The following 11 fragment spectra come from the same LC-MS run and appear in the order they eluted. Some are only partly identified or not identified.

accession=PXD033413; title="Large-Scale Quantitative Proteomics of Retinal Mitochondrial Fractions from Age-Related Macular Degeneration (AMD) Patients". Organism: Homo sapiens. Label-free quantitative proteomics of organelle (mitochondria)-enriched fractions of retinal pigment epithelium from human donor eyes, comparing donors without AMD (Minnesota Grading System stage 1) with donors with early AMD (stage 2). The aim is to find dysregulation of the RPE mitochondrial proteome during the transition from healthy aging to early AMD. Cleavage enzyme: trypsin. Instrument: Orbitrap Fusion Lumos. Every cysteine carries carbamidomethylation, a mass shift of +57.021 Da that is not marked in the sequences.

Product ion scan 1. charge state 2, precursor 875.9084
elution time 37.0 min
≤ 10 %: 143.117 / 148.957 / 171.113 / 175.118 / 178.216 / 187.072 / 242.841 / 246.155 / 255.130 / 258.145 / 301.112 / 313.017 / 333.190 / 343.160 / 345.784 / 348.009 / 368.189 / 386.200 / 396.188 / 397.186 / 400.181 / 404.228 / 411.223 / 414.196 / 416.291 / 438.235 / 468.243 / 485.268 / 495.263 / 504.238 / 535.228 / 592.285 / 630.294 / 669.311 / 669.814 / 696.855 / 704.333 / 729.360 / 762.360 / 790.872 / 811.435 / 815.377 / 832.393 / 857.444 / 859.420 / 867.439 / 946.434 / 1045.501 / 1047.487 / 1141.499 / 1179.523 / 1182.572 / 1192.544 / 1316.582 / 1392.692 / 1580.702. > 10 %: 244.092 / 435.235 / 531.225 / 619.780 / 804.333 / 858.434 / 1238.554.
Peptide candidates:
- GLGGEVPGS(fo)HQGPDPYR (0.85)
What each peak is: [(143.117, "a2"), (171.113, "b2"), (175.118, "y1"), (187.072, "int. GE"), (244.092, "int. GGE"), (343.160, "int. GGEV"), (386.200, "a5"), (396.188, "b5-H2O"), (414.196, "b5"), (435.235, "y3"), (495.263, "b6-H2O"), (535.228, "int. PGS(fo)HQ"), (592.285, "b13-H2O++"), (619.780, "y11++"), (630.294, "y5-NH3"), (669.311, "y12++"), (669.814, "y12++ isotope"), (704.333, "y6"), (815.377, "y7-NH3"), (832.393, "y7"), (1047.487, "b11"), (1141.499, "y10"), (1238.554, "y11"), (1316.582, "b14"), (1580.702, "y15")]

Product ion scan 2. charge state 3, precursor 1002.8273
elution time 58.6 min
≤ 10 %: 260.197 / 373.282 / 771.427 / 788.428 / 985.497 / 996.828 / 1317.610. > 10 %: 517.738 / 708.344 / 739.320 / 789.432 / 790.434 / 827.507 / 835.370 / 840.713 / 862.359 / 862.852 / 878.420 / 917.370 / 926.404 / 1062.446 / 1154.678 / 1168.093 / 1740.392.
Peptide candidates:
- RGHIEDCGHWTQMDKPTEVNQILIK selected as M+1 (0.90)
What each peak is: [(260.197, "y2"), (373.282, "y3"), (708.344, "b6"), (739.320, "b12++"), (862.359, "b14++"), (926.404, "b15++"), (996.828, "precursor-NH3+++"), (1062.446, "b9"), (1154.678, "y10")]

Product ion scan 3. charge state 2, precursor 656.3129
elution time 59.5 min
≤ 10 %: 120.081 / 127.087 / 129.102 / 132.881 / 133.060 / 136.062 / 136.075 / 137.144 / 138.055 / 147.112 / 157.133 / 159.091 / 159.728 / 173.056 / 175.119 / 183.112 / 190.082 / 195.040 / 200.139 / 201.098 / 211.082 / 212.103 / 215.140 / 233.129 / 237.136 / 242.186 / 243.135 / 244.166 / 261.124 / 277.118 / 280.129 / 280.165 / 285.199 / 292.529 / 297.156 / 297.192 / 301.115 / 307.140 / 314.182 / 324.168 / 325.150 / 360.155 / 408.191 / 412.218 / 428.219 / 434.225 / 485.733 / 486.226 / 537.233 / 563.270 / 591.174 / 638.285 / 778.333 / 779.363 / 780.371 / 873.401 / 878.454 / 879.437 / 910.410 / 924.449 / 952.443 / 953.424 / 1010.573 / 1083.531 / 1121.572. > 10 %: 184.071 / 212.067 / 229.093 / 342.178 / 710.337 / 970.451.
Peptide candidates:
- NNIPYFETS(fo)AK (0.65)
- NNIPYFET(fo)SAK (0.25)
Too few site-determining ions to place the modification firmly.
What each peak is for the first candidate: [(120.081, "immonium F"), (129.102, "y1-H2O"), (136.075, "immonium Y"), (147.112, "y1"), (200.139, "y2-H2O"), (201.098, "a2"), (211.082, "b2-H2O"), (212.067, "b2-NH3"), (229.093, "b2"), (233.129, "int. PY-CO"), (261.124, "int. PY"), (277.118, "int. FE"), (314.182, "a3"), (324.168, "b3-H2O"), (325.150, "b3-NH3"), (342.178, "b3"), (408.191, "int. PYF"), (434.225, "y4"), (485.733, "y8++"), (537.233, "int. PYFE"), (563.270, "y5"), (638.285, "int. PYFET"), (710.337, "y6"), (873.401, "y7"), (952.443, "y8-H2O"), (953.424, "y8-NH3"), (970.451, "y8"), (1083.531, "y9")]

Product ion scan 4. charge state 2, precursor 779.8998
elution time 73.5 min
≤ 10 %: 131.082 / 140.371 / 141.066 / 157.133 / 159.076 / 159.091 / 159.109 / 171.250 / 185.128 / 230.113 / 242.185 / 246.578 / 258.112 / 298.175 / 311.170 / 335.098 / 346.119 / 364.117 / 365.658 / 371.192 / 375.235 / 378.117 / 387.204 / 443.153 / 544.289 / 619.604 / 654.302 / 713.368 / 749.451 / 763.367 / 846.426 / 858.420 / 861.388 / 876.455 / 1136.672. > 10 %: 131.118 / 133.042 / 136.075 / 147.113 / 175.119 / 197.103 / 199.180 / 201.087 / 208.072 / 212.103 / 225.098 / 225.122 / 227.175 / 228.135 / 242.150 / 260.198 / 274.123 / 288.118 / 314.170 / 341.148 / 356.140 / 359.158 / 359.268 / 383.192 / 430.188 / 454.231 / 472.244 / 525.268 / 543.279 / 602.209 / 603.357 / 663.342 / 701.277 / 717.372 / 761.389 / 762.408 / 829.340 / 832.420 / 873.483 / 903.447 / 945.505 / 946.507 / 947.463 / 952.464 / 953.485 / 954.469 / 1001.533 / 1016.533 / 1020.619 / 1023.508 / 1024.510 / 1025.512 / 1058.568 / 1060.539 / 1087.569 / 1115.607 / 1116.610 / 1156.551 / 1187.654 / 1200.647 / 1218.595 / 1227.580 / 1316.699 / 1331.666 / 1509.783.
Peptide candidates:
- ASAELALGENS(fo)EVLK (0.85)
What each peak is: [(131.082, "a2"), (141.066, "b2-H2O"), (147.113, "y1"), (159.076, "b2"), (212.103, "b3-H2O"), (230.113, "b3"), (242.150, "int. ALG"), (260.198, "y2"), (288.118, "int. SAE"), (314.170, "int. AEL"), (341.148, "b4-H2O"), (359.158, "b4"), (359.268, "y3"), (371.192, "int. ALGE"), (454.231, "b5-H2O"), (472.244, "b5"), (525.268, "b6-H2O"), (543.279, "b6"), (544.289, "y10++"), (717.372, "y6"), (846.426, "y7"), (903.447, "y8"), (1016.533, "y9"), (1087.569, "y10"), (1200.647, "y11")]

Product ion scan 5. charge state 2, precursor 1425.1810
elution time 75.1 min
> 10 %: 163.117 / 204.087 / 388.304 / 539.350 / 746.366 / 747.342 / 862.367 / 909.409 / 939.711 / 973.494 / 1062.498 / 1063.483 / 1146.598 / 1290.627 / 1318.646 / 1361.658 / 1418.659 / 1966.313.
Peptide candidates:
- SGKGDSTLQVSSGLNENLTVN(deam)GGGWNEK (0.60)
What each peak is: [(746.366, "b8"), (747.342, "y7"), (862.367, "y8"), (973.494, "b10"), (1062.498, "y10"), (1418.659, "y13")]

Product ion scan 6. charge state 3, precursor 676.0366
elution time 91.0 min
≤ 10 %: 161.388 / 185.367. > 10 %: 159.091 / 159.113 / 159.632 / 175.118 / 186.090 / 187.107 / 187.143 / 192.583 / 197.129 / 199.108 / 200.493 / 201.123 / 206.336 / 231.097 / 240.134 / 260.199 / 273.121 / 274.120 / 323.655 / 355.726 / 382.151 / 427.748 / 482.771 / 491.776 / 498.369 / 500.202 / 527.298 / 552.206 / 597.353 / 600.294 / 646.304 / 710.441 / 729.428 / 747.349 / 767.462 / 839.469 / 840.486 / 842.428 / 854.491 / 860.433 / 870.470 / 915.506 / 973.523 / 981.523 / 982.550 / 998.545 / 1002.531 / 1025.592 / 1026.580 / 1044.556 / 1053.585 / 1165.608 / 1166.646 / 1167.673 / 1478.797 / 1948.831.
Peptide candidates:
- RPLMVLGSQALLTPTS(fo)ADK (0.60)
- RPLMVLGSQALLTPT(fo)SADK (0.25)
Too few site-determining ions to place the modification firmly.
What each peak is for the first candidate: [(175.118, "b3-H2O++"), (199.108, "int. TP"), (273.121, "int. GSQ"), (323.655, "y6++"), (355.726, "b6++"), (427.748, "b8++"), (482.771, "b9-H2O++"), (491.776, "b9++"), (500.202, "int. PTS(fo)AD"), (527.298, "b10++"), (597.353, "b5"), (646.304, "y6"), (710.441, "b6"), (747.349, "y7"), (767.462, "b7"), (842.428, "y8-H2O"), (854.491, "b8"), (860.433, "y8"), (973.523, "y9"), (982.550, "b9"), (1025.592, "a10"), (1044.556, "y10"), (1053.585, "b10")]

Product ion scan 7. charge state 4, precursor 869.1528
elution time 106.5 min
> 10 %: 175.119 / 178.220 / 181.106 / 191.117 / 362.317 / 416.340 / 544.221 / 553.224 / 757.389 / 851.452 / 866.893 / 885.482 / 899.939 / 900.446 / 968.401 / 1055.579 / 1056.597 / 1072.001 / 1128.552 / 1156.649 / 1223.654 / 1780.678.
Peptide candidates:
- EGS(fo)THNWQHITDQIGMFCFTGLKPEQVER (0.15)
- (fo)-EGSTHNWQHITDQIGMFCFTGLKPEQVER (0.15)
- EGST(fo)HNWQHITDQIGMFCFTGLKPEQVER (0.05)
Too few site-determining ions to place the modification firmly.
What each peak is for the first candidate: [(175.119, "y1"), (544.221, "b9-H2O++"), (553.224, "b9++"), (757.389, "y6"), (866.893, "b15++"), (885.482, "y7"), (899.939, "y15++"), (968.401, "b8"), (1055.579, "y9"), (1128.552, "y19++"), (1156.649, "y10")]

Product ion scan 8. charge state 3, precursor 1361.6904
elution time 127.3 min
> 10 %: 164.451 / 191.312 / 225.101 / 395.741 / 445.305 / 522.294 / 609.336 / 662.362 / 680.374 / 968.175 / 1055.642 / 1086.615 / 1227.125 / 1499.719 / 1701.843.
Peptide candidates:
- AVTLHSAPPVLPADSSSPAVAPDLFWGTYRPHVYFGMK selected as M+1 (0.60)
What each peak is: [(522.294, "b5"), (609.336, "b6"), (662.362, "b7-H2O"), (680.374, "b7"), (1086.615, "b11"), (1701.843, "y31++")]

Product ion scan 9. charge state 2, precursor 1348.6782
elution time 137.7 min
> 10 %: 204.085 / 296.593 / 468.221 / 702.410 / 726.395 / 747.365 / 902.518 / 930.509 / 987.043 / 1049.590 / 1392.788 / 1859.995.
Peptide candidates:
- GTEFDSSLPQNQPFVFSLGTGQVIK (0.90)
What each peak is: [(468.221, "int. PQNQ"), (702.410, "y7"), (902.518, "y9"), (930.509, "y17++"), (987.043, "y18++"), (1049.590, "y10"), (1392.788, "y13"), (1859.995, "y17")]

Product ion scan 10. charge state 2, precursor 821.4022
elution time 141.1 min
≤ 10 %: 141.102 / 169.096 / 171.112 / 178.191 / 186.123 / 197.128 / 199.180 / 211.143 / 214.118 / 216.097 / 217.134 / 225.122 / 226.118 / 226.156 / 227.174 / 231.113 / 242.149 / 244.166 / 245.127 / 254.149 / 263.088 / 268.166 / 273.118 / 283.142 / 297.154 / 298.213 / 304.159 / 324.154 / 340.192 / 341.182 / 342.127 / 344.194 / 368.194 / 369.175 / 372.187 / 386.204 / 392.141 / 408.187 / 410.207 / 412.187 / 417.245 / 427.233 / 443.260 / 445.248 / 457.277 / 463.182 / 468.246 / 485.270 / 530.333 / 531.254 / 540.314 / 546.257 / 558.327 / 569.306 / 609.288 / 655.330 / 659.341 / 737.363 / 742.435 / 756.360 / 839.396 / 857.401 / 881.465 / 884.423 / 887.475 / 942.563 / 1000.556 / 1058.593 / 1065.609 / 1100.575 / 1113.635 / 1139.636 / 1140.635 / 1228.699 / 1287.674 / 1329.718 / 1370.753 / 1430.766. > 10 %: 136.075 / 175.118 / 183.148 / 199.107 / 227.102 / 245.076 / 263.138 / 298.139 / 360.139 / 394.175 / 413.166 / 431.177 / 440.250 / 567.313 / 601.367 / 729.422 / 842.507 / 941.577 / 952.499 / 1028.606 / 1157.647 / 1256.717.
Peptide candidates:
- GAPAEDPVFTILAPED (0.75)
What each peak is: [(226.118, "b3"), (245.076, "y2-H2O"), (263.088, "y2"), (297.154, "b4"), (342.127, "y3-H2O"), (360.139, "y3"), (408.187, "b5-H2O"), (413.166, "y4-H2O"), (431.177, "y4"), (884.423, "b9")]

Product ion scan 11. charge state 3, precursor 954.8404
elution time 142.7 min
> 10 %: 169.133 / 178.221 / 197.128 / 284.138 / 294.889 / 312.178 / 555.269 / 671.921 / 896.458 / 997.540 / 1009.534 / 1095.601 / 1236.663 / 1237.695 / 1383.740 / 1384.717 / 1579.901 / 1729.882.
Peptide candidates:
- VPIPWVSGTSASTPVFGGILS(fo)LINEHR (0.40)
What each peak is: [(169.133, "a2"), (197.128, "b2"), (284.138, "int. PW"), (312.178, "y2"), (555.269, "y4"), (896.458, "y7"), (1009.534, "y8"), (1095.601, "b11"), (1236.663, "y11"), (1383.740, "y12")]